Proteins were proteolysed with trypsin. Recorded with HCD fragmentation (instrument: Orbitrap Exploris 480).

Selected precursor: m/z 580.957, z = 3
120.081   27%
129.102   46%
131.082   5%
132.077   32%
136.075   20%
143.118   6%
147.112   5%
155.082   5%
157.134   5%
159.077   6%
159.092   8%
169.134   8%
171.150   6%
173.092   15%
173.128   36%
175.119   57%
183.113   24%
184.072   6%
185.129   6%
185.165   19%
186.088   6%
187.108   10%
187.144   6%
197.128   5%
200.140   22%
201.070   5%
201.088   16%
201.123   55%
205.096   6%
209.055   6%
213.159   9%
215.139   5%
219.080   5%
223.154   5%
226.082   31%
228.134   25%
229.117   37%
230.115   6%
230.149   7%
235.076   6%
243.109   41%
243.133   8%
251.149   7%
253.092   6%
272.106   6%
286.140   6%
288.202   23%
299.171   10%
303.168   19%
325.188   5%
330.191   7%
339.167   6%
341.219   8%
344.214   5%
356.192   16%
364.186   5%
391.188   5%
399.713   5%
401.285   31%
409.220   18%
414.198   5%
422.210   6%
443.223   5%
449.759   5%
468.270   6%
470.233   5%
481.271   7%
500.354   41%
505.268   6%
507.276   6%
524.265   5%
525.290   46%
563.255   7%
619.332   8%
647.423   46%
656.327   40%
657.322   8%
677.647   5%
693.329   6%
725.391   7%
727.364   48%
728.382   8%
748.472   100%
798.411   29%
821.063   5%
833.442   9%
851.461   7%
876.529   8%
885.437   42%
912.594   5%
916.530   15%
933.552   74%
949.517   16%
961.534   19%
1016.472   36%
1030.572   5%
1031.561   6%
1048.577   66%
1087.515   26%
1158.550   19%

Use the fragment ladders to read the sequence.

Precursor record: m/z 580.957 | charge 3+ | neutral mass 1739.849 Da.

y series, reading in from the C-terminus, initial value water plus a proton (19.018):
y1 175.119: +156.101 = R
y? 468.270: +293.151 = a gap that could be H + R
y? 525.290: +57.020 = G
y? 656.327: +131.037 = M
y? 727.364: +71.037 = A
y? 798.411: +71.047 = A
y? 885.437: +87.026 = S
y? 1016.472: +131.035 = M
y? 1087.515: +71.043 = A
y? 1158.550: +71.035 = A
Final y -> MH+: 582.31 = an unassigned stretch

From the N-terminus, the b series, with one proton (1.007) as its origin:
b2 243.109: +242.102 = a gap that could be N + Q
b3 356.192: +113.083 = L/I
b4 470.233: +114.041 = N
b? 725.391: +255.158 = a gap that could be R + V

Across the two ladders, b 470.233 to the complement of y 1158.550: 113.08 = L/I

So far the sequence reads <gap 242.102>LNLAAMSAAMG<gap 293.151>R, with masses in place of the unread parts. Read L as L or I.

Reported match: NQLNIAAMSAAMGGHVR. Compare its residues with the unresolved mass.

NQ weighs 242.102, for the gap of 242.102.
GHV weighs 293.149, for the gap of 293.151.
The whole peptide comes to 1739.856 Da, against 1739.849 measured.

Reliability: 99%
Identified fragments:
175.12 y1
226.08 b2-NH3
230.12 internal SAA
243.11 b2
299.17 internal NIA
339.17 b3-NH3
341.22 internal LNI
356.19 b3
364.19 y7 2+
391.19 y8-NH3 2+
399.71 y8 2+
443.22 y9 2+
468.27 y4
470.23 b4
525.29 y5
656.33 y6
693.33 y14 2+
725.39 b7
727.36 y7
798.41 y8
885.44 y9
1016.47 y10
1087.52 y11
1158.55 y12
Probably co-isolated: LDGQTFVIIR/2 at m/z 581.33, with b2 229.12, b3 286.14, y2 288.20, y3 401.29, b4 414.20, y4 500.35, y5 647.42, y6 748.47, y7 876.53, y8 933.55, y9 1048.58